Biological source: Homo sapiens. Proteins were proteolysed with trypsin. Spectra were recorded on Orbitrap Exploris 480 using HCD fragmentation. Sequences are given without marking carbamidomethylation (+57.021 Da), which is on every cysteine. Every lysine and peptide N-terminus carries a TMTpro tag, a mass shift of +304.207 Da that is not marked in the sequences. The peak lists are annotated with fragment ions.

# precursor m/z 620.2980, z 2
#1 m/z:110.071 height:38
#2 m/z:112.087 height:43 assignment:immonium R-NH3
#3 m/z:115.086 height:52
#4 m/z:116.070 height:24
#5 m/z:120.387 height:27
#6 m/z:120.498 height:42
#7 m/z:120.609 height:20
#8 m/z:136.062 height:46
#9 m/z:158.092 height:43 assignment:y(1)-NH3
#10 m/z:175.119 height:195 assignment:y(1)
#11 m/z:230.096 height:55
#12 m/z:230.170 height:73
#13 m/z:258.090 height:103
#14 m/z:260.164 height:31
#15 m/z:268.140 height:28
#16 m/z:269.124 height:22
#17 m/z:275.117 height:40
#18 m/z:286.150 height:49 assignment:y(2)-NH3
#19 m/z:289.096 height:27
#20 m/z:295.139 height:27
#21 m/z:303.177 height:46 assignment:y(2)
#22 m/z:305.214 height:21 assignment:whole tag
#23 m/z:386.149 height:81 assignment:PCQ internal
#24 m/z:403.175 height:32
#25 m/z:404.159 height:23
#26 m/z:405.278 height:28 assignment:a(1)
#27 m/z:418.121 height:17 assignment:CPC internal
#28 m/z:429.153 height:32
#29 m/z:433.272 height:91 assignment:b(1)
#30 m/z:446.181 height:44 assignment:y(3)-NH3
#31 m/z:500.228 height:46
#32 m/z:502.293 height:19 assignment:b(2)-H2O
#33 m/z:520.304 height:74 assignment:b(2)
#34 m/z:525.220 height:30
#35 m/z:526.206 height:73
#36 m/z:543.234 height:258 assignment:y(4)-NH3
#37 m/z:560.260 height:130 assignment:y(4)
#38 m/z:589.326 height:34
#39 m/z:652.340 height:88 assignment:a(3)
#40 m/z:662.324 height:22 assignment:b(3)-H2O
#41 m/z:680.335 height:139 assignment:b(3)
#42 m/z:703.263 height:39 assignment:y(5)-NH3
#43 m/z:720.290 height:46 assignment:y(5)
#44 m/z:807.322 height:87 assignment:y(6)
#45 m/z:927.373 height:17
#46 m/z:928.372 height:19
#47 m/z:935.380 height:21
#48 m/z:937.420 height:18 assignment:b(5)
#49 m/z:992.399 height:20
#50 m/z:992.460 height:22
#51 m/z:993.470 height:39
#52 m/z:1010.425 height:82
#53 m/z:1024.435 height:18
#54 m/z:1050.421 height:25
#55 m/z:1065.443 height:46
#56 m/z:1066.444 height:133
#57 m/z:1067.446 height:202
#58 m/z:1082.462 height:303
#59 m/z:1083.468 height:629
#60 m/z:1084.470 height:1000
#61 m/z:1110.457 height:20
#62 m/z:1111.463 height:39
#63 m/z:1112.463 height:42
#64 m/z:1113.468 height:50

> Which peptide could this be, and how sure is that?
QSCPCQR
Match confidence: confident, 99%
Competing matches: none found

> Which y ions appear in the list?
y1, y2, y4, y5 and y6.

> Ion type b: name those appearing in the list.
b1, b2, b3 and b5.

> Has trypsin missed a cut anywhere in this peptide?
No missed cleavages.